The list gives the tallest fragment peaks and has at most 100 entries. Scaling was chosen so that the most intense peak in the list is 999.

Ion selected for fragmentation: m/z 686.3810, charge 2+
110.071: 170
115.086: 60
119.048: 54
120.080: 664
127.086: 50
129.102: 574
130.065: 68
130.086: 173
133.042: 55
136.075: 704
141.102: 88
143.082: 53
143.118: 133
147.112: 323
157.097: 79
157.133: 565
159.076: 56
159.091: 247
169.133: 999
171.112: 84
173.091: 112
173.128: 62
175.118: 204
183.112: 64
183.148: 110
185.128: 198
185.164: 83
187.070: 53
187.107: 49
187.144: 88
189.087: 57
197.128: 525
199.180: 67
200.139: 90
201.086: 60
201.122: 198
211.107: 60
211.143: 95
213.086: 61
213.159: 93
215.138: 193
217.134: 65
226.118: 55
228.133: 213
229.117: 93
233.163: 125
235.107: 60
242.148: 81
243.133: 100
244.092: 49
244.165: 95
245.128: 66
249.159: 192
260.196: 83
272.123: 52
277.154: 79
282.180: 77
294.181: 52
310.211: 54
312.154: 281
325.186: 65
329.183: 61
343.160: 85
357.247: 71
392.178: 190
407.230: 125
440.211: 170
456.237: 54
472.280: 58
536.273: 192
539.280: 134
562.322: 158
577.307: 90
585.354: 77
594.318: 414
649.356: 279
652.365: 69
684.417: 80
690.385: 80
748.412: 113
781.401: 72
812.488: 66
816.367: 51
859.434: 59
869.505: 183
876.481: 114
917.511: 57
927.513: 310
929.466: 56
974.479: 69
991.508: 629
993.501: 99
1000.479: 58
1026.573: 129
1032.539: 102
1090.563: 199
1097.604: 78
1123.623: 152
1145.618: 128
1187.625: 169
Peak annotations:
147.112	y1 +K
260.196	y2 +L
407.230	y3 +M(+15.99)
536.273	y4 +E
649.356	y5 +L
876.481	y7 +QV
991.508	y8 +D
1187.625	y10 +PV
594.318	y10(2+)
185.128	b2 +AL
282.180	b3 +P
129.102	y1-H2O
130.086	y1-NH3
585.354	y5-CH4SO
812.488	y7-CH4SO
927.513	y8-CH4SO
974.479	y8-NH3
1026.573	y9-CH4SO
562.322	y10-CH4SO(2+)
157.133	a2
310.211	int(LPV)
312.154	int(PVD)
343.160	int(VDQ)
440.211	int(PVDQ)
539.280	int(PVDQV)
652.365	int(PVDQVL)
Best match: ALPVDQVLEM(+15.99)LK
Confidence: almost certain
Not ruled out: nothing close
PTMs: oxidation on M10
Formula: C61H106N14O19S
Calculated mass: 1370.7479 Da
Bonds covered: 9 of 11
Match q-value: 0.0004
Residues whose order the peaks leave open: A1-L2, Q6-V7

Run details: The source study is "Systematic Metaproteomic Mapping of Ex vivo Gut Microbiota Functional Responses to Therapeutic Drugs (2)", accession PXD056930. Sample conditions: organism: human gut metagenome; material: feces (ex vivo cultured gut microbiota). Enzymatic digestion was performed using trypsin. Data were collected with HCD fragmentation on Orbitrap Exploris 480.